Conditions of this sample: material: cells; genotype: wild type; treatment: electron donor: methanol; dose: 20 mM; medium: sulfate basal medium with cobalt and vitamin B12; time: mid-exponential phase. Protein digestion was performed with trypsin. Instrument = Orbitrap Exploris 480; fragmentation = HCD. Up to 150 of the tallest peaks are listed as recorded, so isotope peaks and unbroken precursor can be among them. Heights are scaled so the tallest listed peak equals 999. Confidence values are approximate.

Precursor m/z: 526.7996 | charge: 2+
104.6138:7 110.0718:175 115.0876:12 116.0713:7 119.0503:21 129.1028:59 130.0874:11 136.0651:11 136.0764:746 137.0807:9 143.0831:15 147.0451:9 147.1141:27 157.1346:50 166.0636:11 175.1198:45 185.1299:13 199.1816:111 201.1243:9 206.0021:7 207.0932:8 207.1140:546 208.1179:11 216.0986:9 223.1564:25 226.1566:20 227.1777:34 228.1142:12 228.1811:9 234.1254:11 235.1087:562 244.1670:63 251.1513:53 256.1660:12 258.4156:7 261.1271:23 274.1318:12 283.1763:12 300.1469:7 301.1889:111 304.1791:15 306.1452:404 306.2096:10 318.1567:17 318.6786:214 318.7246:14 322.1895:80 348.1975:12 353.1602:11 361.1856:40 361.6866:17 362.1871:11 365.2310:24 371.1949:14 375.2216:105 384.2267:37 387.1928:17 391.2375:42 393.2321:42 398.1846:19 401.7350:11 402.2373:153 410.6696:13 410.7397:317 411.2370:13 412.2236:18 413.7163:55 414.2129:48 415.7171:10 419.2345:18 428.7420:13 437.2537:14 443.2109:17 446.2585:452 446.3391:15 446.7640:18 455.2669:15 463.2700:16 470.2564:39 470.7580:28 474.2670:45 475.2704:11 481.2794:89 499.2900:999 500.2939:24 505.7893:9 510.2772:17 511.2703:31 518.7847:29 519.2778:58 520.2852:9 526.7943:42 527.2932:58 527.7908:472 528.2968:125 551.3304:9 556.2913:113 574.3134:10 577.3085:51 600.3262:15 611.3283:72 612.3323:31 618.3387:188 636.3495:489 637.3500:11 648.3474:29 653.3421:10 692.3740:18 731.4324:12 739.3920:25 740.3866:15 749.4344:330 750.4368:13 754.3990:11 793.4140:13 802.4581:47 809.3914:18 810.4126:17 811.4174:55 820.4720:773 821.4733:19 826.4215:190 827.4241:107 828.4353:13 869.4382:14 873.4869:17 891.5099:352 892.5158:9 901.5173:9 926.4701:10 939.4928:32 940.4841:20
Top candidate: IISQHIADR [90%]
Modified residues: none | Elemental formula: C45H77N15O14 | Calculated monoisotopic mass: 1051.5774 Da | Precursor mass error: +6.8 ppm | Explained intensity: 10% | From protein: Two-component system response regulator (C3Y92_07975, A0A4P6HJ97) | Protein positions: 19-27 | Precursor neutral mass: 1051.585 Da | Stretches of unproven order: A7-D8
What each peak is:
imm(H)	110.0718
y1	175.1198
a2	199.1816
b2	227.1777
b2 isotope	228.1811
y3	361.1856
y3 isotope	362.1871
y7²⁺	413.7163
y8²⁺	470.2564
y8²⁺ isotope	470.7580
y4	474.2670
y4 isotope	475.2704
y5	611.3283
y5 isotope	612.3323
y6	739.3920
y7-NH3	809.3914
y7	826.4215
y7 isotope	827.4241
y8	939.4928
Further peaks fit a co-eluting peptide: YAALHPTGPK, 2+, precursor 527.79. Ions: y1 147.1141, b2 235.1087, y2 244.1670, y3 301.1889, b3 306.1452, y4 402.2373, b4 419.2345, y5 499.2900, b5 556.2913, y6 636.3495, b6 653.3421, y7 749.4344, b8 811.4174, y8 820.4720, y9 891.5099